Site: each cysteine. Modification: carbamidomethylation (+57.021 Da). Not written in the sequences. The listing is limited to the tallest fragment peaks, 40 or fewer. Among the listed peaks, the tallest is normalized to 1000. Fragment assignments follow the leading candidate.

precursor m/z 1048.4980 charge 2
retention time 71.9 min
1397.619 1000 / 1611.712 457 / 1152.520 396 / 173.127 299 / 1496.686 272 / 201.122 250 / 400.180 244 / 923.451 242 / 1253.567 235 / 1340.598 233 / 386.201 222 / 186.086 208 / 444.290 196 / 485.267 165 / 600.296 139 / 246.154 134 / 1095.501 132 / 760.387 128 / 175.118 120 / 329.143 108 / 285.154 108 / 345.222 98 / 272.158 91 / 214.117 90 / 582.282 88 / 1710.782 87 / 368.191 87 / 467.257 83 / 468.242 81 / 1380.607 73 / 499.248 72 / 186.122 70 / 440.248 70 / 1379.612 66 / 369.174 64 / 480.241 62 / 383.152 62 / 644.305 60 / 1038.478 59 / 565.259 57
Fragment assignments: y1+ +R 175.118, y2+ +A 246.154, y3+ +V 345.222, y4+ +V 444.290, y7+ +SND 760.387, y8+ +Y 923.451, y9+ +D 1038.478, y10+ +G 1095.501, y11+ +G 1152.520, y12+ +T 1253.567, y13+ +S 1340.598, y14+ +G 1397.619, y15+ +V 1496.686, y16+ +D 1611.712, y17+ +V 1710.782, b2+ +TV 201.122, b3+ +A 272.158, b4+ +N 386.201, b5+ +V 485.267, b6+ +D 600.296, y14-H2O+ 1379.612, b4-H2O+ 368.191, b4-NH3+ 369.174, b5-H2O+ 467.257, b5-NH3+ 468.242, b6-H2O+ 582.282, a2+ 173.127, int. AN 186.086, int. NV-CO 186.122, int. NV 214.117, int. VAN 285.154, int. NVD 329.143, int. ANVD 400.180, y14-H2O+ 13C 1380.607
Possible sequences:
1) TVANVDVGSTGGDYSNDVVAR (confidence 99%)
Mods: none
Elemental formula: C86H138N26O35
Calculated mass: 2094.9818 Da
Mass error: -0.2 ppm
Explained intensity: 94%
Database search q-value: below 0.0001
Protein: Lysozyme g (LOC115585860, A0A671VMJ6)
Species: Sparus aurata
Stretches of unproven order: T1-V2, S15-D17

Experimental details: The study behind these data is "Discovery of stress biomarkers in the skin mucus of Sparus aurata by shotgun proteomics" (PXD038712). Sample source (organism): Sparus aurata. For digestion, trypsin was used. The spectra were recorded on Q Exactive.